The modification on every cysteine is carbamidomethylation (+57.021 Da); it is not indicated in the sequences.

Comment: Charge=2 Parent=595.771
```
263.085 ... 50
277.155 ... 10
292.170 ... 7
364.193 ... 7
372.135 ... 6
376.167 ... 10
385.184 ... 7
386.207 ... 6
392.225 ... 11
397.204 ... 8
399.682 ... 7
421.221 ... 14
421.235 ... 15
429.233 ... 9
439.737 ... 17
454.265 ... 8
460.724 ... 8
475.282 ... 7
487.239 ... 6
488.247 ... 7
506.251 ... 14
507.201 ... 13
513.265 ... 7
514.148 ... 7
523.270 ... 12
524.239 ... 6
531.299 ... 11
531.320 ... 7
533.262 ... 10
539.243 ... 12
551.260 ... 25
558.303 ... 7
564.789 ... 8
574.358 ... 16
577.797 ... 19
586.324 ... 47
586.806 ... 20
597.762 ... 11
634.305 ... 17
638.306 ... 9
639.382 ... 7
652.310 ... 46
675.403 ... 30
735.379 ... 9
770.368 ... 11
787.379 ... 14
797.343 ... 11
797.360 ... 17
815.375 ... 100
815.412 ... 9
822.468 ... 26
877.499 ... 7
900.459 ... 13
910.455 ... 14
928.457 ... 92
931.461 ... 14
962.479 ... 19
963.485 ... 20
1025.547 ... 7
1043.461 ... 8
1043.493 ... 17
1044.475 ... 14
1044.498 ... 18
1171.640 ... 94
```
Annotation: 263.09 [y2 +DE]; 376.17 [y3 +L]; 539.24 [y4 +Y]; 292.17 [b2 +KY]; 551.26 [b5 +GAM]; 652.31 [b6 +T]; 815.38 [b7 +Y]; 928.46 [b8 +L]; 1043.49 [b9 +D]; 533.26 [b5-H2O]; 634.31 [b6-H2O]; 797.36 [b7-H2O]; 399.68 [b7-NH3 2+]; 910.46 [b8-H2O]; 523.27 [a5]; 787.38 [a7]; 900.46 [a8]; 1044.50 [b9 iso1]
Best match: KYGAMTYLDE 99%
Molecular formula: C53H79N11O18S
Calculated mass: 1189.5325 Da
Bond coverage: 6 of 9
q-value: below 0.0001
Species: Caulobacter vibrioides
Peptide ends: one end was not made by the enzyme
Order not fixed by the main ion series: K1-Y2, G3-M5

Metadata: This one is from Caulobacter vibrioides NA1000. Conditions of this sample: strain: NA1000; medium: PYE. The proteins had been digested by trypsin. Spectra were acquired on timsTOF Pro.